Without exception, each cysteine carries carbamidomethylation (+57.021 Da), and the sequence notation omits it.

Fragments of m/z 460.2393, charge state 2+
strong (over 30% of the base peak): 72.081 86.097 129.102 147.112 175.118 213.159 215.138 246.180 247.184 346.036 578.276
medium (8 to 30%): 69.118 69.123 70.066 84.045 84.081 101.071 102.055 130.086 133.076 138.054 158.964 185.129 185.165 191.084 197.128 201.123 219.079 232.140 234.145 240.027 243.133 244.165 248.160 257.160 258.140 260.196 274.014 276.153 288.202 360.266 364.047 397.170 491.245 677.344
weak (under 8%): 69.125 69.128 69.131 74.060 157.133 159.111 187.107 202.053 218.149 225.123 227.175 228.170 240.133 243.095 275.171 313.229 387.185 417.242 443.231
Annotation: y1 +K at 147.112; y2 +E at 276.153; y4 +SQ at 491.245; y5 +S at 578.276; y6 +V at 677.344; b2 +EL at 243.133; y1-H2O at 129.102; y1-NH3 at 130.086; y3-NH3 at 387.185; b2-H2O at 225.123; a1 at 102.055; a2 at 215.138; V immonium at 72.081; E-H2O immonium at 84.045; K-NH3 immonium at 84.081; L/I immonium at 86.097; Q immonium at 101.071
Matches:
1. ELVSSQEK [near certain]
Chemical formula: C38H66N10O16; Error: -1.9 ppm; Species: Danio rerio

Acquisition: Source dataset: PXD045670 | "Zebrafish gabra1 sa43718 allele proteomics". The sample under study is from Danio rerio. Experimental condition: material: whole brain homogenate. Proteolytic enzyme: trypsin. What were the spectra measured on? Q Exactive.